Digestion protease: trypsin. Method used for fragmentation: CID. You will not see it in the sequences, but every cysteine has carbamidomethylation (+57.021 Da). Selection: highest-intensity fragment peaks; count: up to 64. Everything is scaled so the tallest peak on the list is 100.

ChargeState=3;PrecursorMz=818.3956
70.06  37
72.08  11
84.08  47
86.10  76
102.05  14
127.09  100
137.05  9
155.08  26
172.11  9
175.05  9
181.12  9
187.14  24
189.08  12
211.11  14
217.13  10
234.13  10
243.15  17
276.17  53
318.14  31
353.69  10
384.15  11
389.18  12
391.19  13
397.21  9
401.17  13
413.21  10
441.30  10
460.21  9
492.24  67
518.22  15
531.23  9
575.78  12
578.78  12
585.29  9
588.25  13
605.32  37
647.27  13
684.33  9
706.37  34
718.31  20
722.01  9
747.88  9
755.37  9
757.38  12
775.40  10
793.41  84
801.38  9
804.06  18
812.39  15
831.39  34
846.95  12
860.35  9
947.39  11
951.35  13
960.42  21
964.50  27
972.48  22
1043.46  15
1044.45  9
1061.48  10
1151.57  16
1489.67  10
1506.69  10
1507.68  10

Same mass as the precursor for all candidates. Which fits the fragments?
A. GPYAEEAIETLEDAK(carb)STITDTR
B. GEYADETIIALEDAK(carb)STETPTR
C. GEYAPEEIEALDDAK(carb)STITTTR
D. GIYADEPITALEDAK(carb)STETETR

Option A. In terms of matched b and y ions, the counts are 20 for A, 1 for B, 3 for C and 1 for D.

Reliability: fairly high
What each peak is: 127.09 a2 | 793.41 y7 | 86.10 imm. L/I | 492.24 y4 | 276.17 y2 | 605.32 y5 | 70.06 imm. P | 831.39 b8 | 706.37 y6 | 318.14 b3 | 964.50 y8 | 155.08 b2 | 972.48 b18-H2O 2+ | 960.42 b9 | 718.31 b7 | 243.15 internal-AK(carb) | 1043.46 b10-H2O | 518.22 b5 | 812.39 parent-H2O 3+ | 102.05 imm. E | 391.19 y3 | 647.27 b6 | 389.18 b4 | 575.78 y10 2+ | 775.40 y7-H2O | 1061.48 b10 | 353.69 y6 2+ | 1489.67 b14 | 397.21 y7 2+